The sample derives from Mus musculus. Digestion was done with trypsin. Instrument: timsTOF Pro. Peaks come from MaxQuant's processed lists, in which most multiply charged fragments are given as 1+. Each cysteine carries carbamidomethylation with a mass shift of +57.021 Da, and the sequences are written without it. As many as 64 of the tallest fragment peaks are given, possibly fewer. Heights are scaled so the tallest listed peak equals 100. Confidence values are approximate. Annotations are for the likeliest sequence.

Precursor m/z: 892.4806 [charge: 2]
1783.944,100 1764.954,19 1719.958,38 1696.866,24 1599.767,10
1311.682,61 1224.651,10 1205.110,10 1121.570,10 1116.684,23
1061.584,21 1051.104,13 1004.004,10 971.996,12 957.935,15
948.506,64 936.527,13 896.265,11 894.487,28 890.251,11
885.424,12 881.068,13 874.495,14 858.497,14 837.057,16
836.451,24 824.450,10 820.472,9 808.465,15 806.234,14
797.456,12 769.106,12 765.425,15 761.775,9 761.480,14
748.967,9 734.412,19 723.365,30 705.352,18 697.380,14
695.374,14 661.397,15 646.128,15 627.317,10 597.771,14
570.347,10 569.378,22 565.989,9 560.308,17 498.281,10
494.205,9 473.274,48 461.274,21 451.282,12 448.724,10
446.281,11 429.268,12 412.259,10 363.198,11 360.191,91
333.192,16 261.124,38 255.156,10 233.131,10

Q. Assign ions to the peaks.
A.
a2 233.13
b2 261.12
b3 360.19
b4 473.27
b5 560.31
a6 695.37
b6-H2O 705.35
b6 723.37
y6 734.41
b7 836.45
y8 948.51
y9 1061.58
y10 1224.65
y11 1311.68
precursor 1783.94

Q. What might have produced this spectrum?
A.
#1 PYVISYLVDLDM[+15.9949]VLK, very high

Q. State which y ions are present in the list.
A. y6, y8, y9, y10 and y11.